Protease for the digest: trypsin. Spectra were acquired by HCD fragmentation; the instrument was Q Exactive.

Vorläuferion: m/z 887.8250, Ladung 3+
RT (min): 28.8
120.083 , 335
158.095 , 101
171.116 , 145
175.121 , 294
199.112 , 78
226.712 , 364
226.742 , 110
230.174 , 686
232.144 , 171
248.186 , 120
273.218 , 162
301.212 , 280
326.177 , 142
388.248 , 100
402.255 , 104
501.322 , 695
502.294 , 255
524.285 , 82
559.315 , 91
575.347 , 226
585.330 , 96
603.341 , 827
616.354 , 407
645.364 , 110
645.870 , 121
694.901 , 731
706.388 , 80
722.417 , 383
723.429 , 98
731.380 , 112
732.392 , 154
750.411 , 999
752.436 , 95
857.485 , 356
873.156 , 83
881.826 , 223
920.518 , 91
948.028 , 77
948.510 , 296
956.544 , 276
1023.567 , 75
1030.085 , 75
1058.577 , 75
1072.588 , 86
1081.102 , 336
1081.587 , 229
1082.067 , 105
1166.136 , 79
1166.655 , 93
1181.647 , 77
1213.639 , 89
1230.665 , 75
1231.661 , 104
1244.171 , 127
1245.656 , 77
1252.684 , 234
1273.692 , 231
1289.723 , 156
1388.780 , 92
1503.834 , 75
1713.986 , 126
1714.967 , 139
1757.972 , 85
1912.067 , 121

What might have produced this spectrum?
(tmt)-ASNTFPTPLDVSNK(tmt)DDVAVGR [confident]

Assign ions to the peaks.
175.121 is y1, 232.144 is y2, 402.255 is y4, 501.322 is y5, 616.354 is y6, 731.380 is y7, 1289.723 is y10, 645.364 is y10++, 1388.780 is y11, 694.901 is y11++, 1503.834 is y12, 1713.986 is y14, 857.485 is y14++, 1912.067 is y16, 956.544 is y16++, 1030.085 is y17++, 301.212 is b1, 388.248 is b2, 502.294 is b3, 603.341 is b4, 750.411 is b5, 948.510 is b7, 1273.692 is b10, 1023.567 is b15++, 1081.102 is b16++, 1166.136 is b18++, 1244.171 is b20++, 158.095 is y1-NH3, 948.028 is y16-NH3++, 585.330 is b4-H2O, 732.392 is b5-H2O, 1072.588 is b16-NH3++, 273.218 is a1, 575.347 is a4, 722.417 is a5, 920.518 is a7, 881.826 is precursor-H2O+++, 171.116 is VA internal, 199.112 is PT internal, 326.177 is PLD internal, 524.285 is PTPLD internal, 120.083 is imm. F, 230.174 is cleaved tag, 645.870 is y10++ isotope, 723.429 is a5 isotope, 1081.587 is b16++ isotope, 1166.655 is b18++ isotope, 1714.967 is y14 isotope

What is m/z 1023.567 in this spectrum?
Ion: b15++. m/z: 1023.567. Corresponds to the first 15 residues (ASNTFPTPLDVSNKD), charge 2+.

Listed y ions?
y1, y2, y4, y5, y6, y7, y10, y11, y12, y14, y16 and y17.